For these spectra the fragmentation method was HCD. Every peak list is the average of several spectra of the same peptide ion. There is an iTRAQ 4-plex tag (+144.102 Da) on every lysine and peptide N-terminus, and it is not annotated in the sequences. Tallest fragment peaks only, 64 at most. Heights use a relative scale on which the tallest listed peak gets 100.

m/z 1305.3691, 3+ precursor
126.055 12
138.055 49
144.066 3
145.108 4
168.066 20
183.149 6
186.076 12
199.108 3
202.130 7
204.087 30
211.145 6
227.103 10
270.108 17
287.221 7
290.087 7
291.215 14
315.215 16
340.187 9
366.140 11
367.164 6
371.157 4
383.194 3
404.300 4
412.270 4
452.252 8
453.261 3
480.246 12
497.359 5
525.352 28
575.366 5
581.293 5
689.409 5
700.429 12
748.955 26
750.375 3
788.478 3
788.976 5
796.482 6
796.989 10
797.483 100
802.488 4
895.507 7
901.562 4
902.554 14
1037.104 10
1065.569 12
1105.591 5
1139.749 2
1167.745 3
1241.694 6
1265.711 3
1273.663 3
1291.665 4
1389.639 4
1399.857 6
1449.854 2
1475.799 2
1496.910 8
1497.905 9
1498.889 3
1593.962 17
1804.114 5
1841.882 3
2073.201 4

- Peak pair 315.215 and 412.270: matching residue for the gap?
  The gap is 97.055, which matches proline (P), residue mass 97.053.

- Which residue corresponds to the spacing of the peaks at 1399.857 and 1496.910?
  Subtraction gives 97.053, which matches the residue mass of proline (P) (97.053).

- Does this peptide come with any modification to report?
  Yes, the peptide bears phosphorylation on S10.

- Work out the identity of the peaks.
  {"y1": 291.22, "y2": 404.30, "y4": 575.37, "y5": 689.41, "y6": 802.49, "y7": 901.56, "y10": 1399.86, "y10^2": 700.43, "y11": 1496.91, "y11^2": 748.96, "y12": 1593.96, "y12^2": 797.48, "y14": 1804.11, "y14^2": 902.55, "y17": 2073.20, "y17^2": 1037.10, "b1": 202.13, "b2": 315.22, "b3": 412.27, "b4": 525.35, "b8": 895.51, "b12": 1389.64, "y12-H2O^2": 788.48, "y12-NH3^2": 788.98, "b10-H3PO4": 1065.57, "b12-H3PO4": 1291.67, "a2": 287.22, "a4": 497.36, "internal-IP-CO": 183.15, "internal-PT": 199.11, "internal-IP": 211.15, "internal-PE": 227.10, "internal-PGD": 270.11, "internal-PEL": 340.19, "internal-PGDP": 367.16, "internal-PTGD": 371.16, "internal-LPGD": 383.19, "internal-PGDPL": 480.25, "internal-PLPTGD": 581.29, "whole tag": 145.11, "y11 M+1": 1497.91, "y11 M+2": 1498.89}

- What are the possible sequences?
  1) GIPLPTGDTS(ph)PEPELLPGDPLPPPKEVINGNIK	fairly high, 85%
2) GIPLPTGDT(ph)SPEPELLPGDPLPPPKEVINGNIK	very low, 10%
Too few site-determining ions to place the modification firmly.

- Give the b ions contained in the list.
  b1, b2, b3, b4, b8 and b12.